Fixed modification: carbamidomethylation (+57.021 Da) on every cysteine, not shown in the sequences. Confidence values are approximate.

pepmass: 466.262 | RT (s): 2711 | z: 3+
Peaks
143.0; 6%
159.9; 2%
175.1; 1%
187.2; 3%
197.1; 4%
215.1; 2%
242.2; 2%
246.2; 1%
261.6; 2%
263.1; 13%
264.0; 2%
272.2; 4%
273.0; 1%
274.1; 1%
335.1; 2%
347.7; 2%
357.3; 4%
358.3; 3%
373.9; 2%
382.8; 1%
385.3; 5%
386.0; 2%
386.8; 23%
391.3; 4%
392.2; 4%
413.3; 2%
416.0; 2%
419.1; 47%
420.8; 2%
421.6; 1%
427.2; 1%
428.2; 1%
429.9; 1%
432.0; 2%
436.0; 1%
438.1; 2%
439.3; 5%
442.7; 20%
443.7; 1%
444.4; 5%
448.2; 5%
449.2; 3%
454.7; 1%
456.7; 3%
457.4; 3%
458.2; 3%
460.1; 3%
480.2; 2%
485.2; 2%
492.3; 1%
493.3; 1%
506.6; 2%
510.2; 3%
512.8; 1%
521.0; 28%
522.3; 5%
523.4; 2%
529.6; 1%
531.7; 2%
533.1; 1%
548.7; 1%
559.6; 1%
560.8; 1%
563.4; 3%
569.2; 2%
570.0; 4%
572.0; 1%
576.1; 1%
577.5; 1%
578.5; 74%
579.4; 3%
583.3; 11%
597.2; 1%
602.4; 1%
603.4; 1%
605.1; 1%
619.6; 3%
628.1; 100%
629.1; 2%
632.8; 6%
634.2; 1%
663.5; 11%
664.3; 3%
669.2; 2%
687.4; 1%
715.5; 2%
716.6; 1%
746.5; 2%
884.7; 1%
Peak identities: 272.2 is y2 +PR; 385.3 is y3 +L; 522.3 is y4 +H; 439.3 is y7^2 +INK; 521.0 is y8^2 +Y; 578.5 is y9^2 +D; 628.1 is y10^2 +V; 419.1 is y10^3; 663.5 is y11^2 +A; 442.7 is y11^3; 143.0 is b2 +AA; 357.3 is b4 +VD; 563.4 is b10^2; 523.4 is y4 isotope
Potential peptides:
* AAVDYINKHLPR | 0.99
Mods: none; Elemental formula: C63H101N19O17; Calculated monoisotopic mass: 1395.7623 Da; Intensity explained: 61%; Backbone bonds with an ion: 8 of 11; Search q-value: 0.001; Neutral mass: 1395.764 Da; Order taken from the database: I6-K8, P11-R12

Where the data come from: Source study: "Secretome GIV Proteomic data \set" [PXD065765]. Taxon: Grouper iridovirus. Sample details: strain: grouper kidney (GK) cell line; material: culture supernatant (secretome); treatment: Grouper iridovirus infection; dose: MOI 0.1; time: 24 hours post infection; extract: 0.1 µm filtered, 3 kDa concentrated supernatant proteins. The protease used was trypsin. Instrument used: LTQ Orbitrap Velos. Fragmentation used: CID. Fragments were measured at unit resolution, so match them within 0.5 m/z.